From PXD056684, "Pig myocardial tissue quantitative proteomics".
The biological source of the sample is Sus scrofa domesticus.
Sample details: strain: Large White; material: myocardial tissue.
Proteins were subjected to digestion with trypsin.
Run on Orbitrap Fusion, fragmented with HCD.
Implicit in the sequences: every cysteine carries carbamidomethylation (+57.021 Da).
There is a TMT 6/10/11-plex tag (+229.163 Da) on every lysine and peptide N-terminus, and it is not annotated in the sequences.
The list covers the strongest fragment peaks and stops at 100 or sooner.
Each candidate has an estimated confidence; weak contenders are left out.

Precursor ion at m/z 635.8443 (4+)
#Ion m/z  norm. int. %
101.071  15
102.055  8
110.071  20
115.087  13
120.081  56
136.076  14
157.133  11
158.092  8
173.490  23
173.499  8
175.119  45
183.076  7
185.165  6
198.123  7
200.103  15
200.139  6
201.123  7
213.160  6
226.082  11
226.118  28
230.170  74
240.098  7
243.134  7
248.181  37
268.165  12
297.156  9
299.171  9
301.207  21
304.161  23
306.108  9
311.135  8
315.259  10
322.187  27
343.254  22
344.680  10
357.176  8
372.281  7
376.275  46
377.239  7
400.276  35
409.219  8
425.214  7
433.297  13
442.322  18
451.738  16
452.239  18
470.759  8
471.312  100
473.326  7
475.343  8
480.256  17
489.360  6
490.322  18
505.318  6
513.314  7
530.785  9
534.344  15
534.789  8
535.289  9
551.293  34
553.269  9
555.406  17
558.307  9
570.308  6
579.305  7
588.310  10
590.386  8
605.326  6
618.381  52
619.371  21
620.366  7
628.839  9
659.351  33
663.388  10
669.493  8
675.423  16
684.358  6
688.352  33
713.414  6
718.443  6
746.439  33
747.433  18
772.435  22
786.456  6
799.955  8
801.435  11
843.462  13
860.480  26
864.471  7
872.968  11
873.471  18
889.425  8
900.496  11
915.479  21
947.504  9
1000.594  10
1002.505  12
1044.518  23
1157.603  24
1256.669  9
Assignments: 175.12 [y1 +R]; 409.22 [y3 +AY]; 480.26 [y4 +A]; 551.29 [y5 +A]; 688.35 [y6 +H]; 344.68 [y6^2+]; 801.44 [y7 +L]; 915.48 [y8 +N]; 1044.52 [y9 +E]; 1157.60 [y10 +L]; 579.31 [y10^2+]; 1256.67 [y11 +V]; 628.84 [y11^2+]; 301.21 [b1 +A]; 400.28 [b2 +V]; 471.31 [b3 +A]; 618.38 [b4 +F]; 746.44 [b5 +Q]; 860.48 [b6 +N]; 158.09 [y1-NH3]; 684.36 [y12-NH3^2+]; 843.46 [b6-NH3]; 372.28 [a2]; 590.39 [a4]; 718.44 [a5]; 185.17 [int VL-CO]; 198.12 [int PQ-CO]; 200.10 [int QA]; 213.16 [int VL]; 226.12 [int PQ]; 243.13 [int LE]; 297.16 [int PQA]; 299.17 [int AQV]; 322.19 [int LHA]; 357.18 [int LEN]; 425.21 [int PQAQ]; 101.07 [Q immonium]; 102.06 [E immonium]; 110.07 [H immonium]; 120.08 [F immonium]; 136.08 [Y immonium]; 230.17 [intact tag]
Leading candidate: AVAFQNPQAQVLENLHAAAYR
Estimated confidence: 99%
Next best: none
Formula: C111[13C]4H179N32[15N]O32
Calculated monoisotopic mass: 2539.3498 Da
Precursor mass error: -0.7 ppm
Order not fixed by the main ion series: P7-Q10, A19-Y20